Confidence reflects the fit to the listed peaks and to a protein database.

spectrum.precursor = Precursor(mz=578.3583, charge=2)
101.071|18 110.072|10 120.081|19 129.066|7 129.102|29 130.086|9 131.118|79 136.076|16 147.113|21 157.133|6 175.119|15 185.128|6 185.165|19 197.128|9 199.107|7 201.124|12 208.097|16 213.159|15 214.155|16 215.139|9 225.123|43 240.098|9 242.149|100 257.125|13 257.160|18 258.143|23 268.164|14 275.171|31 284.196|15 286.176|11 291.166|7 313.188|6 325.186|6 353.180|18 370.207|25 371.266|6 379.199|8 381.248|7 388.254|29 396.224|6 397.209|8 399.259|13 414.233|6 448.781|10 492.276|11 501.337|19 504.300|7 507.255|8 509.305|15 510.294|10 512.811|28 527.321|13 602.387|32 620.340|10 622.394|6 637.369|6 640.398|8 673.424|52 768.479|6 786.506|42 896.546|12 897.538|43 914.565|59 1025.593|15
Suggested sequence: LQQLATLIQK (secure)
PTMs: none
Theoretical neutral mass: 1154.7023 Da
Mass error: -0.2 ppm
Explained intensity: 68%
Bond coverage: 8 of 9
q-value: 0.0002
From protein: Unconventional myosin-Ia (Myo1a, O88329)
Position in protein: 697-706
Taxon: Mus musculus
Measured neutral mass: 1154.702 Da
Stretches of unproven order: L1-Q2
Marked peaks:
| m/z | ion |
|---|---|
| 101.071 | imm. Q |
| 129.102 | y(1)-H2O |
| 130.086 | y(1)-NH3 |
| 147.113 | y(1) |
| 157.133 | LA-CO internal |
| 185.128 | LA internal |
| 197.128 | TL-H2O internal |
| 214.155 | a(2) |
| 215.139 | TL internal |
| 225.123 | b(2)-NH3 |
| 242.149 | b(2) |
| 257.125 | QQ internal |
| 257.160 | y(2)-H2O |
| 258.143 | y(2)-NH3 |
| 268.164 | LAT-H2O internal |
| 275.171 | y(2) |
| 286.176 | LAT internal |
| 313.188 | QLA internal |
| 353.180 | b(3)-NH3 |
| 370.207 | b(3) |
| 388.254 | y(3) |
| 399.259 | LATL internal |
| 414.233 | QLAT internal |
| 448.781 | y(8)-H2O++ |
| 501.337 | y(4) |
| 512.811 | y(9)-H2O++ |
| 602.387 | y(5) |
| 637.369 | b(6)-H2O |
| 673.424 | y(6) |
| 786.506 | y(7) |
| 896.546 | y(8)-H2O |
| 897.538 | y(8)-NH3 |
| 914.565 | y(8) |
| 1025.593 | y(9)-NH3 |

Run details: Organism(s): Mus musculus. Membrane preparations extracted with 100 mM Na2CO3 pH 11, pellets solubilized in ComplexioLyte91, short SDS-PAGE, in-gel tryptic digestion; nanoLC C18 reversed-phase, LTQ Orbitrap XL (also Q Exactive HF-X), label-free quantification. The sample: genotype: wild type; material: intestine; extract: integral membrane fraction (carbonate-extracted); time: adult. The digest was prepared with trypsin.